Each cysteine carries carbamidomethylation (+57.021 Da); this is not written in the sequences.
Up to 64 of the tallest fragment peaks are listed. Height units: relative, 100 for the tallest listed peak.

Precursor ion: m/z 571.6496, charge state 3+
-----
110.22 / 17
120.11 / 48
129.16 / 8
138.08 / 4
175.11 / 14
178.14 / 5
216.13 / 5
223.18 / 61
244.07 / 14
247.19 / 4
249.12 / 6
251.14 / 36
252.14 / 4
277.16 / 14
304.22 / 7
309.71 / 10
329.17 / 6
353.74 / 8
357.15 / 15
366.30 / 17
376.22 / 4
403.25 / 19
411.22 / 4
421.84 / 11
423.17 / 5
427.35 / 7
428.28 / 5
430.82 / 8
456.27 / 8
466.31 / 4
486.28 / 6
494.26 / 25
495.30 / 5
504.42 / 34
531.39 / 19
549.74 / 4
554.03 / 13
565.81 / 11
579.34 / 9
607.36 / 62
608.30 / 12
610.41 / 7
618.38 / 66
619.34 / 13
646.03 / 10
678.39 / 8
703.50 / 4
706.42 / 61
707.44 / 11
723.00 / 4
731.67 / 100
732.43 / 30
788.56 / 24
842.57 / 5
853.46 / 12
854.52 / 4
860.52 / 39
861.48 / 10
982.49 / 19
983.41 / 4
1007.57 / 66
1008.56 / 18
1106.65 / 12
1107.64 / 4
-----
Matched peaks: 175.11 y1 +R, 304.22 y2 +E, 403.25 y3 +V, 531.39 y4 +K, 618.38 y5 +S, 309.71 y5 2+, 366.30 y6 2+ +L, 860.52 y7 +E, 430.82 y7 2+, 1007.57 y8 +F, 504.42 y8 2+, 1106.65 y9 +V, 554.03 y9 2+, 610.41 y10 2+ +L, 646.03 y11 2+ +A, 703.50 y12 2+ +D, 788.56 y14 2+ +IG, 251.14 b2 +HI, 423.17 b4 +GD, 494.26 b5 +A, 607.36 b6 +L, 706.42 b7 +V, 353.74 b7 2+, 853.46 b8 +F, 427.35 b8 2+, 982.49 b9 +E, 842.57 y7-H2O, 421.84 y7-H2O 2+, 723.00 y13-H2O 2+, 223.18 a2, 466.31 a5, 579.34 a6, 731.67 y13 2+ or y6, 565.81 precursor-H2O 3+, 120.11 imm(F), 608.30 b6 iso1, 619.34 y5 iso1, 707.44 b7 iso1, 854.52 b8 iso1, 861.48 y7 iso1, 983.41 b9 iso1, 1008.56 y8 iso1, 1107.64 y9 iso1
Proposed peptides:
1) HIGDALVFELSKVER: 99%
Formula: C77H125N21O23 | Monoisotopic mass: 1711.9257 Da | Intensity explained: 84% | Bonds covered: 14 of 14 | Measured neutral mass: 1711.927 Da | Order not shown by the fragments: none

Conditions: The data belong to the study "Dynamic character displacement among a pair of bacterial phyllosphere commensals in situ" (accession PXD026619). Species listed for the study: Rhizobium sp. Leaf68 and Sphingomonas sp. Leaf257. The proteins underwent trypsin digestion. Setup: Orbitrap Fusion, HCD. Fragment tolerance: 0.5 m/z.